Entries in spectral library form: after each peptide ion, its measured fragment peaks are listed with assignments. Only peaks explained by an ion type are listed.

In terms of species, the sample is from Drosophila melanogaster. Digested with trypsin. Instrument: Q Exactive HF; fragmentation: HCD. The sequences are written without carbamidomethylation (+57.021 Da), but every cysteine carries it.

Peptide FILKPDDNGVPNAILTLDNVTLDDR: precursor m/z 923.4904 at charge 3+
'212.10' '0.506' [int. PN]
'233.16' '0.175' [a2]
'242.19' '0.171' [int. LK]
'261.16' '0.184' [b2]
'283.14' '1.000' [int. PNA]
'290.15' '0.437' [y2]
'374.24' '0.069' [b3]
'396.23' '0.268' [int. PNAI]
'405.17' '0.102' [y3]
'500.76' '0.035' [b9 2+]
'509.31' '0.082' [int. PNAIL]
'518.26' '0.098' [y4]
'598.25' '0.177' [int. PDDNGV]
'619.31' '0.321' [y5]
'691.36' '0.173' [b13 2+]
'718.37' '0.083' [y6]
'832.42' '0.418' [y7]
'930.41' '0.073' [y8-NH3]
'947.44' '0.613' [y8]
'1000.51' '0.176' [b9]
'1060.53' '0.439' [y9]
'1071.58' '0.039' [a10]
'1081.56' '0.066' [b10-H2O]
'1082.56' '0.156' [b10-NH3]
'1099.58' '0.818' [b10]
'1161.58' '0.793' [y10]
'1256.65' '0.038' [y11-H2O]
'1274.66' '0.825' [y11]
'1381.71' '0.082' [b13]
'1387.75' '0.214' [y12]
'1651.87' '0.036' [y15-H2O]
Probability: 0.99